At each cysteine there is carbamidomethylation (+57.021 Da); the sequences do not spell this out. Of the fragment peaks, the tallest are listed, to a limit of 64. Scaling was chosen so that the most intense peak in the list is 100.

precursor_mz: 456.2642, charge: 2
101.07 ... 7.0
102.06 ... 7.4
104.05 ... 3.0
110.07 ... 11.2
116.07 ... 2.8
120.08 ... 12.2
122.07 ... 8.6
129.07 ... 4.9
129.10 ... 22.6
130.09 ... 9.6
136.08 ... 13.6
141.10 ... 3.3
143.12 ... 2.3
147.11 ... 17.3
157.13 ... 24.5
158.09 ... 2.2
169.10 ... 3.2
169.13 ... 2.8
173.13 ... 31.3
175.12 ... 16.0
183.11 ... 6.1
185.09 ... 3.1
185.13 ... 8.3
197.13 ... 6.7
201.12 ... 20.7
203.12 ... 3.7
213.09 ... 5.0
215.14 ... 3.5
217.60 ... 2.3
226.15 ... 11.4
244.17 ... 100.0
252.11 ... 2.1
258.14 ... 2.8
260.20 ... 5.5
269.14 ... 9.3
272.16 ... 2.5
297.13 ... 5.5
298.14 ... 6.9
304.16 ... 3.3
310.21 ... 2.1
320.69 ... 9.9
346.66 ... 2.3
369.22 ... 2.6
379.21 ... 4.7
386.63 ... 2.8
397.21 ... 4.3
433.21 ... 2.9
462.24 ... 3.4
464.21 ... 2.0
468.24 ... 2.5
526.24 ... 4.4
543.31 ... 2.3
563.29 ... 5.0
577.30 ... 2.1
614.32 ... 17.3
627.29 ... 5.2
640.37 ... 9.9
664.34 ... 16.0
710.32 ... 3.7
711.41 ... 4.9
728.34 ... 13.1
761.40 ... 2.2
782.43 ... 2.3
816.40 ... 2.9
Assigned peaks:
147.11 → y1 +K
244.17 → y2 +P
543.31 → y5 +AEV
640.37 → y6 +P
320.69 → y6++
201.12 → b2 +SL
272.16 → b3 +A
129.10 → y1-H2O
130.09 → y1-NH3
226.15 → y2-H2O
183.11 → b2-H2O
173.13 → a2
298.14 → internal-PAE
397.21 → internal-PAEV
102.06 → Imm-E
Possible identities: {"SLAPAEVPK": "99%"}
Modified residues: none | Chemical formula: C41H70N10O13 | Theoretical neutral mass: 910.5124 Da | Precursor mass error: +1.6 ppm | Bonds covered: 5 of 8 | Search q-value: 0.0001 | Protein: Endothelin receptor type B (EDNRB, P24530) | Protein positions: 65-73 | Protein's organism: Homo sapiens

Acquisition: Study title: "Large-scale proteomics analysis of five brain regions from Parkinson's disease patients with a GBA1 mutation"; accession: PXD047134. The sample derives from Homo sapiens. Recorded for this sample: material: brain tissue; clinical group: idiopathic Parkinson's disease. Protease used: trypsin. Mass spectrometer: Q Exactive HF. Fragmentation method: HCD.